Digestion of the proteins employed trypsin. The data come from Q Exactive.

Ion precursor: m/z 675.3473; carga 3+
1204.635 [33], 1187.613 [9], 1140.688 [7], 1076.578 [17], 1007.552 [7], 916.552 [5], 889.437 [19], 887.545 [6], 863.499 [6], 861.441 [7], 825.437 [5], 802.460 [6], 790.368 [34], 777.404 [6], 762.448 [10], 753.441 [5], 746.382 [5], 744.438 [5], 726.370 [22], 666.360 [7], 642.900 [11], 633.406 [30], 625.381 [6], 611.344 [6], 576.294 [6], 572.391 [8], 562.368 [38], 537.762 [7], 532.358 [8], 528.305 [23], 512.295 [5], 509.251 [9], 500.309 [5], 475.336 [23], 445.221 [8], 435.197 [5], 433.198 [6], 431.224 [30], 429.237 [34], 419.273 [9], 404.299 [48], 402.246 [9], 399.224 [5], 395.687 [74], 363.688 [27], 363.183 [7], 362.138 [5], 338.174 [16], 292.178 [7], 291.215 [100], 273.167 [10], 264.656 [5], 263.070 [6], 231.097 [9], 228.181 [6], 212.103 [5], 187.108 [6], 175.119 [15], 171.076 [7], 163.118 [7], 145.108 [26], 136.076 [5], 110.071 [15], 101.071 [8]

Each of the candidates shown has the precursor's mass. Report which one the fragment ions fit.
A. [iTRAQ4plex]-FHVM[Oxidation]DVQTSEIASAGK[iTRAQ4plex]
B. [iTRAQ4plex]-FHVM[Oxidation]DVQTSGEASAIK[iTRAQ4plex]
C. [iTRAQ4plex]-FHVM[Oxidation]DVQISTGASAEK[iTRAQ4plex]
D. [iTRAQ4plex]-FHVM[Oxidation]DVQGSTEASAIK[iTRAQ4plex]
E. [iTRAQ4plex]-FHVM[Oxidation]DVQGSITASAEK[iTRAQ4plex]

D: [iTRAQ4plex]-FHVM[Oxidation]DVQGSTEASAIK[iTRAQ4plex]. Count the b and y ions that match: 13 for A, 17 for B, 12 for C, 19 for D and 14 for E.

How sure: 99%
Fragment annotation:
291.215 → y1
404.299 → y2
475.336 → y3
562.368 → y4
633.406 → y5
762.448 → y6
863.499 → y7
1007.552 → y9
292.178 → b1
429.237 → b2
528.305 → b3
264.656 → b3++
338.174 → b4++
790.368 → b5
395.687 → b5++
889.437 → b6
445.221 → b6++
509.251 → b7++
537.762 → b8++
744.438 → y6-H2O
611.344 → b4-CH4SO
726.370 → b5-CH4SO
825.437 → b6-CH4SO
500.309 → a3
861.441 → a6
231.097 → internal-TE
263.070 → internal-M[Oxidation]D
362.138 → internal-VM[Oxidation]D
101.071 → imm. Q
110.071 → imm. H
145.108 → cleaved tag